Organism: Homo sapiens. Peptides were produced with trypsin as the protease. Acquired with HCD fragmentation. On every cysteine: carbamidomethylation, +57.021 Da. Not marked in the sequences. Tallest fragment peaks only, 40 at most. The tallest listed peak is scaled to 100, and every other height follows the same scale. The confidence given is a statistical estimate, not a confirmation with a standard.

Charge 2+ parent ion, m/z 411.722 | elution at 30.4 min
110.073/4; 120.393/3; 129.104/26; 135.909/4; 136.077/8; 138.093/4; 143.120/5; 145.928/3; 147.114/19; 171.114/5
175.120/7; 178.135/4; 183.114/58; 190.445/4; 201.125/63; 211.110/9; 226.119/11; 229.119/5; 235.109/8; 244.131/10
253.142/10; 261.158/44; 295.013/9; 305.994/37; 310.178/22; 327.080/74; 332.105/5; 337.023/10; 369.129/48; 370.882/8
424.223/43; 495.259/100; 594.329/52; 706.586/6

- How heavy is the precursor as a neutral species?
  From (m/z − 1.00728) × 2 we get 821.429 Da.

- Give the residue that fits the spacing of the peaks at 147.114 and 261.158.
  The spacing of 114.044 matches asparagine (N), whose residue mass is 114.043.

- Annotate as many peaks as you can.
  495.259: y4 | 201.125: a2 | 594.329: y5 | 261.158: y2 | 424.223: y3 | 129.104: y1-H2O | 310.178: b3-H2O | 147.114: y1 | 244.131: y2-NH3 | 211.110: b2-H2O | 136.077: Imm-Y | 235.109: int(AY) | 229.119: b2 | 171.114: int(VA) | 143.120: int(VA-CO)

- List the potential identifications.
  EVVAYNK
Reliability: 99%